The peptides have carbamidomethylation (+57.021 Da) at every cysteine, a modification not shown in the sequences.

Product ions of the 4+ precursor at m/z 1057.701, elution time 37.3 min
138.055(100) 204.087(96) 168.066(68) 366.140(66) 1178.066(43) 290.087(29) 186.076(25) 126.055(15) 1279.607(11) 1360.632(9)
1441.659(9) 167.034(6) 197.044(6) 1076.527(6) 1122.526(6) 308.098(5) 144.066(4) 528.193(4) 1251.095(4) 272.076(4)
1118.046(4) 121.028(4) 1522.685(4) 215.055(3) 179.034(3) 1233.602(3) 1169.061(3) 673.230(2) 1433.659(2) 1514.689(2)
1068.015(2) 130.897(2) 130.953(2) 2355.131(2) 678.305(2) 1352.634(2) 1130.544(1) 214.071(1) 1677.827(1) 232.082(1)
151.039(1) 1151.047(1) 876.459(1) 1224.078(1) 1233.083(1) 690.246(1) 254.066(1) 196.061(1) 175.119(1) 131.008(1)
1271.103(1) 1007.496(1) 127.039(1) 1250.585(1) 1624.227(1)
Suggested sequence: YKGTAGNALMDGASQLVGEN[Glycan:HexNAc4Hex5Fuc1NeuGc1]R (0.90)
Modifications: an N-glycan of composition HexNAc4Hex5Fuc1NeuGc1 on N20; Theoretical neutral mass: 4226.7677 Da; Intensity explained: 86%; Backbone bonds with an ion: 6 of 20; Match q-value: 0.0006; Source protein: Fibrinogen beta chain (Fgb, Q8K0E8); Position in protein: 365-385; Neutral mass: 4226.775 Da
Marked peaks: oxonium HexNAc fragment (138.055), oxonium HexNAc (204.087), oxonium HexNAc-2H2O (168.066), oxonium HexHexNAc (366.140), Y1 2+ (1178.066), oxonium NeuGc-H2O (290.087), oxonium HexNAc-H2O (186.076), Y2 2+ (1279.607), Y3 2+ (1360.632), Y4 2+ (1441.659), Y0 2+ (1076.527), b11 (1122.526), oxonium NeuGc (308.098), oxonium HexNAc fragment (144.066), oxonium Hex2HexNAc (528.193), Y1+Fuc 2+ (1251.095), Y5 2+ (1522.685), Y1 (2355.131), Y2+Fuc 2+ (1352.634), b17 (1677.827), b9 (876.459), y1 (175.119), b10 (1007.496), b13 (1250.585)

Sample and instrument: Sample species: Mus musculus. Experimental condition: material: blood plasma. Protease used: trypsin. How were the ions fragmented? By HCD.